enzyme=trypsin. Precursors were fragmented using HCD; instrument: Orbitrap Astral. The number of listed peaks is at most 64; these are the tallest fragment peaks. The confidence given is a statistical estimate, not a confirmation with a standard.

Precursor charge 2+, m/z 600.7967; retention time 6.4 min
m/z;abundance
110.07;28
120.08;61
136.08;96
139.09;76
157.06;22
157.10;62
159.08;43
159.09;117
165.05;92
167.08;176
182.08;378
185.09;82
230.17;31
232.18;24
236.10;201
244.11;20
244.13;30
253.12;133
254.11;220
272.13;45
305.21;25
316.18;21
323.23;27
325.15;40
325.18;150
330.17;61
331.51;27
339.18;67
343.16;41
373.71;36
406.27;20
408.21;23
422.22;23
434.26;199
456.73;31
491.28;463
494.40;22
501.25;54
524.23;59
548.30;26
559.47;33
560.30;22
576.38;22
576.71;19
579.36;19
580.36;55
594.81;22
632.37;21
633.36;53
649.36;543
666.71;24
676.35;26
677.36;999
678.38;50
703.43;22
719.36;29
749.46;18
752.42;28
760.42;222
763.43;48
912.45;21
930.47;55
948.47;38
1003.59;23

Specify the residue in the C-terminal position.
Y, that is, tyrosine.

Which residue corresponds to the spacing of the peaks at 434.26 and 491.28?
Spacing 57.02 -> glycine (G), residue mass 57.02.

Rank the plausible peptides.
(tmtpro)-EGWPSSAY (prob. 95%)

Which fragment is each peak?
{"imm. Y": 136.08, "internal PS-CO": 157.10, "internal SA": 159.08, "imm. W": 159.09, "internal PS-H2O": 167.08, "y1": 182.08, "internal PS": 185.09, "internal GW": 244.11, "y2": 253.12, "internal PSS-H2O": 254.11, "internal PSS": 272.13, "cleaved tag": 305.21, "internal PSSA": 343.16, "b1": 434.26, "b2": 491.28, "y5": 524.23, "a3": 649.36, "b3": 677.36, "b6-H2O": 930.47, "b6": 948.47}

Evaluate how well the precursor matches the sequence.
Computed m/z 600.7964, giving +0.4 ppm error.

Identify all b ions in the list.
b1, b2, b3 and b6.

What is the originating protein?
Carbonyl reductase [NADPH] 1 (CBR1, P16152), residues 187 to 194.

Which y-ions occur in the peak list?
y1, y2 and y5.